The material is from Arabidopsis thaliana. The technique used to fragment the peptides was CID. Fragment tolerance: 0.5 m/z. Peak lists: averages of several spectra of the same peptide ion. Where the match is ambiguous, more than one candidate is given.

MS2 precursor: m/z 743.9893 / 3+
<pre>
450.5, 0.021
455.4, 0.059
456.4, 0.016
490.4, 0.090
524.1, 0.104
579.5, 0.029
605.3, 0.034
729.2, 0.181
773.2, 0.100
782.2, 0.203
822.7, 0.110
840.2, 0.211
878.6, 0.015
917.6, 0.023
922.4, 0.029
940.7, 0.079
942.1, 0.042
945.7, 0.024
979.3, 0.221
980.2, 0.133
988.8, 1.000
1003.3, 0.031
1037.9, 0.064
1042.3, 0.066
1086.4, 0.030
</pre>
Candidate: [Dimethyl]-EIS[Phospho]DDEEEEEK[Dimethyl]K[Dimethyl]DEEGK[Dimethyl]
P(correct): 99%
Matched intensity: 31%
Bond coverage: 5 of 16
Marked peaks: y4 490.4; y5 +D 605.3; y7 +K[Dimethyl]K[Dimethyl] 917.6; y8++ +E 524.1; y12++ 782.2; y9-H2O++ 579.5; y12-H2O++ 773.2; b4-H3PO4 455.4; b9-H3PO4 1086.4; b16-H3PO4++ 979.3; b4-H3PO4 isotope 456.4